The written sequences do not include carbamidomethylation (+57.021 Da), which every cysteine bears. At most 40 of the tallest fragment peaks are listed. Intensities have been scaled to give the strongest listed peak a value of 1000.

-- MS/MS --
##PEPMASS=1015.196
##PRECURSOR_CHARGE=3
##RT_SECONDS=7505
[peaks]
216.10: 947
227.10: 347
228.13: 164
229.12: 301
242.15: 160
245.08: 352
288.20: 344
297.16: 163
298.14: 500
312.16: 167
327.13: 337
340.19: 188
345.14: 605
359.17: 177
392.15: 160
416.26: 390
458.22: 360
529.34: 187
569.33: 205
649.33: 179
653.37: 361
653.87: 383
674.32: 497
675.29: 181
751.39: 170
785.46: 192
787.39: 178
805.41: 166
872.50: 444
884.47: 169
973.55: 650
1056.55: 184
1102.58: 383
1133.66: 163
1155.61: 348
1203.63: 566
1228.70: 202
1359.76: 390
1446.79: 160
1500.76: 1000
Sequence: LGVADIIDCVVLTSSPEATETSQQLQLR
Match confidence: 90%
Modified residues: only the fixed ones
Theoretical neutral mass: 3042.5543 Da
Share of listed intensity explained: 44%
Backbone bonds with an ion: 12 of 27
Source protein: NFATC2-interacting protein (NFATC2IP, Q8NCF5)
Position in protein: 324-351
Organism: Homo sapiens
Measured neutral mass: 3042.566 Da
Identified fragments: int. GVA = 228.13, y2 = 288.20, int. PEA = 298.14, int. CVV = 359.17, y3 = 416.26, y4 = 529.34, b6 = 569.33, y6 = 785.46, y7 = 872.50, y8 = 973.55, b10 = 1056.55, y9 = 1102.58, b11 = 1155.61, y10 = 1203.63, y13 = 1500.76

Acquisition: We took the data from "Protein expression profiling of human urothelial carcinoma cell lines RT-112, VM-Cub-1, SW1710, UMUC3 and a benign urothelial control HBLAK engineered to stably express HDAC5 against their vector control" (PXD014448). The sample comes from Homo sapiens. Conditions of this sample: strain: RT-112; material: cultured cells; genotype: empty vector control; health: urothelial carcinoma; medium: DMEM GlutaMAX with 10% fetal calf serum. Proteolysis was carried out with trypsin. Run on Q Exactive, fragmented with HCD.